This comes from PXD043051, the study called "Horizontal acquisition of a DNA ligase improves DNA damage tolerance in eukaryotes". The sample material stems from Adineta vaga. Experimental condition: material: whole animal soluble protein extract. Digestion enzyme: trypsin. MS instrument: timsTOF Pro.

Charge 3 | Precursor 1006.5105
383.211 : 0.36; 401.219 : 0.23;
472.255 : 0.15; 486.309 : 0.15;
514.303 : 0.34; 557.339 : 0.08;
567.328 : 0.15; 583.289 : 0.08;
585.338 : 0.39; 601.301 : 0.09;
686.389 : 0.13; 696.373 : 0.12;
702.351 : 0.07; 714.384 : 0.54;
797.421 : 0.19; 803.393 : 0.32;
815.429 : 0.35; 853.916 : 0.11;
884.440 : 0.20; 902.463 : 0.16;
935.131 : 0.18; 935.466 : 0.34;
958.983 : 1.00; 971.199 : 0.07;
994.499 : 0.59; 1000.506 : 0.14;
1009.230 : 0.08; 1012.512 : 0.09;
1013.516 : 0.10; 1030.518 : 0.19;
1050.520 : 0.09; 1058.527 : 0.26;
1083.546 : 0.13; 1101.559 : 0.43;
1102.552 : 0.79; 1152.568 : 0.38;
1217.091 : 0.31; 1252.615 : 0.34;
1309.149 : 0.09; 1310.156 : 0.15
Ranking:
#1 LTWLAETSQAPLTPVTC[Propionamide]IHYDNIMTK [very weak, 30%]
Precursor neutral mass: 3016.510 Da
Peaks accounted for:
383.211	b3-H2O
401.219	b3
472.255	int. TWLA
486.309	a4
514.303	b4
567.328	b5-H2O
585.338	b5
686.389	a6
696.373	b6-H2O
714.384	b6
797.421	b7-H2O
803.393	y13 2+
815.429	b7
853.916	y14 2+
884.440	b8-H2O
902.463	b8
935.131	y24 3+
935.466	y24 3+ isotope
958.983	y16 2+
994.499	y17 2+
1000.506	precursor-H2O 3+
1012.512	b9-H2O
1013.516	b9-H2O isotope
1030.518	b9
1058.527	y18 2+
1083.546	b10-H2O
1101.559	b10
1152.568	y20 2+
1217.091	y21 2+
1252.615	y22 2+
1309.149	y23 2+